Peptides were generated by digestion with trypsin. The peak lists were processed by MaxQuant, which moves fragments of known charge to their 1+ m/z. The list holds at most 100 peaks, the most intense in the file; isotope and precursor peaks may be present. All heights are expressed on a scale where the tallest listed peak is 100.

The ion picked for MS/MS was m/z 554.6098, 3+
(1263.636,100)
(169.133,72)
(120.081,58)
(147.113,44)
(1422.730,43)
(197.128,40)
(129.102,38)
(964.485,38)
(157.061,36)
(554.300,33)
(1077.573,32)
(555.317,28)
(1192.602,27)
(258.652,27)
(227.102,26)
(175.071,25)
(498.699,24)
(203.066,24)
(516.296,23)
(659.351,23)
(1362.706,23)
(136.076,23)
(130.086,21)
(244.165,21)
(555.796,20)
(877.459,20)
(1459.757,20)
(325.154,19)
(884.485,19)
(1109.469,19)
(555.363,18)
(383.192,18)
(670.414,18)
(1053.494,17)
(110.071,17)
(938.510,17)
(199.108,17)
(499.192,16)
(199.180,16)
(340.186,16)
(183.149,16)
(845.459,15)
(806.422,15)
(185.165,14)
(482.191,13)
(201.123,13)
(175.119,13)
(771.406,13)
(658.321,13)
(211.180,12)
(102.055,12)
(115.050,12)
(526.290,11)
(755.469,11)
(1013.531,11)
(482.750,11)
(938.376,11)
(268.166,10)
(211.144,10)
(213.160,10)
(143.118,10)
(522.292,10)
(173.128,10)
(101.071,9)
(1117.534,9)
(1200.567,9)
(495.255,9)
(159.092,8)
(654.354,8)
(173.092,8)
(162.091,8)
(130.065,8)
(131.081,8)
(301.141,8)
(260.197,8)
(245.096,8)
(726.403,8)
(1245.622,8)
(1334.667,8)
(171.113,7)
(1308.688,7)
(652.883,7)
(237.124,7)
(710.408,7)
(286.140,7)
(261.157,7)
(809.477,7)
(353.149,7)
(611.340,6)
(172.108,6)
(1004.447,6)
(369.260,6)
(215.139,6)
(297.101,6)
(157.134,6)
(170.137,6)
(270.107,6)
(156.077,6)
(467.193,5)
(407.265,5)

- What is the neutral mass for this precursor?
  Using (m/z − 1.00728) × 3, the mass is 1660.808 Da.

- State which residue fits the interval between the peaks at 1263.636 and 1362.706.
  With a residue mass of 99.068, valine (V) matches the gap of 99.070.

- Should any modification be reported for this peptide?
  No, there is none to report.

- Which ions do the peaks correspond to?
  147.113 [y1], 260.197 [y2], 407.265 [y3], 522.292 [y4], 659.351 [y5], 806.422 [y6], 877.459 [y7], 964.485 [y8], 482.750 [y8²⁺], 1077.573 [y9], 1192.602 [y10], 1263.636 [y11], 1362.706 [y12], 1459.757 [y13], 203.066 [b2], 129.102 [y1-H2O], 130.086 [y1-NH3], 1245.622 [y11-H2O], 175.071 [a2], 268.166 [internal PVA], 286.140 [internal VAD], 383.192 [internal DPVA], 110.071 [immonium H], 120.081 [immonium F]

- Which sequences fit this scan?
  {"SDPVADLSAFHDFIK": 0.99}

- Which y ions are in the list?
  y1, y2, y3, y4, y5, y6, y7, y8, y9, y10, y11, y12 and y13.

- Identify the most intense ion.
  m/z 1263.636 corresponds to y11, i.e. the last 11 residues (ADLSAFHDFIK), charge 1+.